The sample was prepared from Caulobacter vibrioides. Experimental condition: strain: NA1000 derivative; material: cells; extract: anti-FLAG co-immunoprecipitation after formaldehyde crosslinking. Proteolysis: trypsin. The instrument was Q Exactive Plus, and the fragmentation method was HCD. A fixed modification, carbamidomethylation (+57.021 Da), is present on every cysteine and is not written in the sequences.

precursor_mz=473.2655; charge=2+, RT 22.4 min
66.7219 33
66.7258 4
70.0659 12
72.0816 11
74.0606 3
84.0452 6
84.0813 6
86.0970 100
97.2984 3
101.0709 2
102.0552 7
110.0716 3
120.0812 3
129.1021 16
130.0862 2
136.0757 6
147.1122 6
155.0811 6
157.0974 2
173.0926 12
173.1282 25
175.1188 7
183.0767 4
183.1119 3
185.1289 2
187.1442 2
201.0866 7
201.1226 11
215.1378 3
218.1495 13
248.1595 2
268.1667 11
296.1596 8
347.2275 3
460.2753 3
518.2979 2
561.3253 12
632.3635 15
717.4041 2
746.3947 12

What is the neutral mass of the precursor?
The value is 944.516 Da, the product of (m/z − 1.00728) and 2.

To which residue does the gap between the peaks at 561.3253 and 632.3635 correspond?
Gap 71.0382: alanine (A), residue mass 71.0371.

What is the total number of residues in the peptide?
Peptide length = 9 residues.

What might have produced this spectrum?
  EAIATLEAK (almost certain)

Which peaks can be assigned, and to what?
imm(T) at 74.0606, imm(E-H2O) at 84.0452, imm(K-NH3) at 84.0813, imm(L/I) at 86.0970, a1 at 102.0552, y1-H2O at 129.1021, y1-NH3 at 130.0862, y1 at 147.1122, a2 at 173.0926, b2-H2O at 183.0767, int(AI) at 185.1289, int(TL-CO) at 187.1442, b2 at 201.0866, y2-NH3 at 201.1226, int(TL) at 215.1378, y2 at 218.1495, b3-H2O at 296.1596, y4 at 460.2753, y5 at 561.3253, y6 at 632.3635

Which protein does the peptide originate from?
Localization factor PodJL (podJ, B8GXA0), residues 193 to 201.

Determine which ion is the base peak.
Peak m/z 86.0970 -> imm(L/I): the immonium ion of leucine or isoleucine.